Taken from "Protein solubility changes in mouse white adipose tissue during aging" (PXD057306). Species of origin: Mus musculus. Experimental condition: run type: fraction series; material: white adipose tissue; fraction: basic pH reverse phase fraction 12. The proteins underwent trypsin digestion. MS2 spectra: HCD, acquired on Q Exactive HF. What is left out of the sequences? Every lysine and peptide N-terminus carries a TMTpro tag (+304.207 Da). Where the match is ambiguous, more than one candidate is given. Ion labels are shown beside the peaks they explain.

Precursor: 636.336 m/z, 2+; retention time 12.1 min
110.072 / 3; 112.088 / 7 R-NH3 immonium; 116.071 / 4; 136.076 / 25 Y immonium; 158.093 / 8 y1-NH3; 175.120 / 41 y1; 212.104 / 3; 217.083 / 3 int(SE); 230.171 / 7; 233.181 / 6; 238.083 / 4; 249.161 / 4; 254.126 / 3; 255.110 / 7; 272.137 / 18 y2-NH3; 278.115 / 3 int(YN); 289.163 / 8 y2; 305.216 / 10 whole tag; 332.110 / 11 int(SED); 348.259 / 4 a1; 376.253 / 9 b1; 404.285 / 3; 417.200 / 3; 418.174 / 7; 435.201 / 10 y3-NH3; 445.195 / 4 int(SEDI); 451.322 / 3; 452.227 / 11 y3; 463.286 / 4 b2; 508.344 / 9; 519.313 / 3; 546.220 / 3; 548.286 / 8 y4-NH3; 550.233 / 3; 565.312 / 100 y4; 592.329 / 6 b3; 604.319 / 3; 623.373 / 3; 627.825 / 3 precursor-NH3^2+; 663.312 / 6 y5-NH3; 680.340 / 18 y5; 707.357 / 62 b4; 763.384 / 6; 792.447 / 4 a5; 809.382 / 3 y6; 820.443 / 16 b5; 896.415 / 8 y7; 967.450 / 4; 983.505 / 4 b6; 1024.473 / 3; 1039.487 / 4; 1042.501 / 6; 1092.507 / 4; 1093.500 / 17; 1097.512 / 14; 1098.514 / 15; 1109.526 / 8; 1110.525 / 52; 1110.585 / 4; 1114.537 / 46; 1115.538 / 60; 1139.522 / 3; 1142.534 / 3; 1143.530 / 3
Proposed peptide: ASEDIYNR
Estimated confidence: 0.99
Formula: C48[13C]7H87N13[15N]2O19 | Matched intensity: 56% | Cleavages seen: 7 of 7 | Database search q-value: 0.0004 | Observed mass: 1270.657 Da